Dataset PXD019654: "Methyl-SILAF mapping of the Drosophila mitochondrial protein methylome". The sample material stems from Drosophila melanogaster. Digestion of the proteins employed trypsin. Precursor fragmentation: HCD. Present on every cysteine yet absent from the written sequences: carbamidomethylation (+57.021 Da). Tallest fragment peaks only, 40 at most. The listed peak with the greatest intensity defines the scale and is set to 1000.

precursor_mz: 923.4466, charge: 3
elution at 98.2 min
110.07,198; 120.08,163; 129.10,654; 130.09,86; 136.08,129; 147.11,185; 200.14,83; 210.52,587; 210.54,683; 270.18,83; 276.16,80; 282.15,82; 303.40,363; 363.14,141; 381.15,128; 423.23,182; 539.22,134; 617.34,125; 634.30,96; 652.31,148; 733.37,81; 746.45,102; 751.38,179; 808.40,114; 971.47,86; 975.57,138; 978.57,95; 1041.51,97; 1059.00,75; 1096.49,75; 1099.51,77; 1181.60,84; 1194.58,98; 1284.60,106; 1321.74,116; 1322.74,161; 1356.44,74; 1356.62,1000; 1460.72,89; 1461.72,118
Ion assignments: y1 at 147.11, y2 at 276.16, y3 at 423.23, y9 at 1096.49, y11 at 1356.62, y18(2+) at 1059.00, y21(2+) at 1194.58, b3 at 381.15, b5 at 539.22, b6 at 652.31, b7 at 751.38, b8 at 808.40, b9 at 971.47, b10 at 1099.51, b12 at 1284.60, y1-18 at 129.10, y1-17 at 130.09, b3-18 at 363.14, b6-18 at 634.30, b7-18 at 733.37, AK internal at 200.14, IVG internal at 270.18, imm(H) at 110.07, imm(F) at 120.08, imm(Y) at 136.08
Candidate: NEHGTIVGYQNAKPYEGENLMFEK (very high)
Mods: none; Chemical formula: C122H182N32O40S; Theoretical neutral mass: 2767.2912 Da; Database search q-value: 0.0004; Protein: Glutamate dehydrogenase, mitochondrial (Gdh, P54385); Residues: 344-367; Protein's organism: Drosophila melanogaster